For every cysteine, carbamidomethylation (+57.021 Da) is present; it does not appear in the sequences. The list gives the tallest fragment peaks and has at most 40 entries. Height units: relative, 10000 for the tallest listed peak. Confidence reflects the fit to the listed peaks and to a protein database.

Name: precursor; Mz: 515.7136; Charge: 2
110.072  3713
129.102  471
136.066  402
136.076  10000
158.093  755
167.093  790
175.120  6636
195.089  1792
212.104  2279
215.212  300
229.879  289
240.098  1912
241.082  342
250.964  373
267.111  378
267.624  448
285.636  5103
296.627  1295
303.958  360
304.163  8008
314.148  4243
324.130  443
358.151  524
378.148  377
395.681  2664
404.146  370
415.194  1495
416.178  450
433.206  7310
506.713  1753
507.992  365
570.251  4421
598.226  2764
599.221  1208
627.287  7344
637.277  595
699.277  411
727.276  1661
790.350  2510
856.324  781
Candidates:
1. [-17.0265]-QEYGHEER (fairly high, 90%)
Modifications: cyclisation to pyroglutamate on the N-terminus | Precursor mass error: -2.5 ppm | Backbone bonds with an ion: 6 of 7 | Source protein: E3 ubiquitin-protein ligase TRIM32 (TRIM32, Q13049) | Precursor neutral mass: 1029.413 Da | Residues whose order the peaks leave open: Q1-E2
Fragment assignments: y1 175.120; y2 304.163; y3 433.206; y4++ 285.636; y5 627.287; y5++ 314.148; y6 790.350; y6++ 395.681; b2 241.082; b3 404.146; b5 598.226; b6 727.276; y1-NH3 158.093; y3-H2O 415.194; y3-NH3 416.178; a6 699.277; precursor-H2O++ 506.713; internal-GH-CO 167.093; internal-GH 195.089; internal-HE 267.111; internal-GHE 324.130; internal-YGH 358.151; imm. H 110.072; imm. Y 136.076

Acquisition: Organism: Homo sapiens. Fragmentation by HCD.